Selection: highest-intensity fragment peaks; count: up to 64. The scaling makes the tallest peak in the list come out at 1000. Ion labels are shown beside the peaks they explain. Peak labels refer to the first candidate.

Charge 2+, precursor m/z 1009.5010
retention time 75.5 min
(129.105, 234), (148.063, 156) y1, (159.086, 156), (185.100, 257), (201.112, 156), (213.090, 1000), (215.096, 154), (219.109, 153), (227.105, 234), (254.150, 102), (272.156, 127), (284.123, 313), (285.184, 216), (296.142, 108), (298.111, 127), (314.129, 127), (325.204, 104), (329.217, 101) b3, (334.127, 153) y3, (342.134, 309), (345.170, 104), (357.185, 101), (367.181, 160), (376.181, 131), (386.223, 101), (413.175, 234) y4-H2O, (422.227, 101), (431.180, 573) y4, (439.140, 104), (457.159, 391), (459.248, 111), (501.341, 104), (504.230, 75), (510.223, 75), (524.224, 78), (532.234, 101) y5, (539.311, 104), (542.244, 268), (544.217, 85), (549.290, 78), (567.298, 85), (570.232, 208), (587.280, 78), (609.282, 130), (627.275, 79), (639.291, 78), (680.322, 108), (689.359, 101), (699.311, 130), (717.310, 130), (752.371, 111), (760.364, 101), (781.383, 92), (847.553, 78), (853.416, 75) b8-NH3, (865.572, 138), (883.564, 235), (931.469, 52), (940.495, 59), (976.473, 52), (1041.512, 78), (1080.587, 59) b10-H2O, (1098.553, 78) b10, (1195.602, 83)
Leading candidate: VKTSIPEDDLFAGITPDAE (0.90)
Elemental formula: C89H140N20O33 | Intensity explained: 16% | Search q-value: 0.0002 | Protein: Mycothiol S-conjugate amidase (mca, Q8NRQ7) | Location: 273-291 | Species: Corynebacterium glutamicum | Observed mass: 2016.987 Da | Order taken from the database: V1-T3, S4-L10, F11-I14, D17-A18

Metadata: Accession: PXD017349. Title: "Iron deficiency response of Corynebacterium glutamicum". Organism of origin: Corynebacterium glutamicum ATCC 13032. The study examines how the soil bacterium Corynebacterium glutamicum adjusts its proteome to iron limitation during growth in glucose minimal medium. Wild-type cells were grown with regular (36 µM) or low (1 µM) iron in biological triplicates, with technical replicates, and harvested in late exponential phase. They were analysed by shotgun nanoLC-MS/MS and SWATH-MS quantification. Experimental condition: strain: ATCC 13032; genotype: wild type; material: cells; medium: glucose minimal medium; time: late exponential phase; treatment: regular iron; dose: 36 µM iron. The proteins underwent trypsin digestion. Spectra from TripleTOF 6600.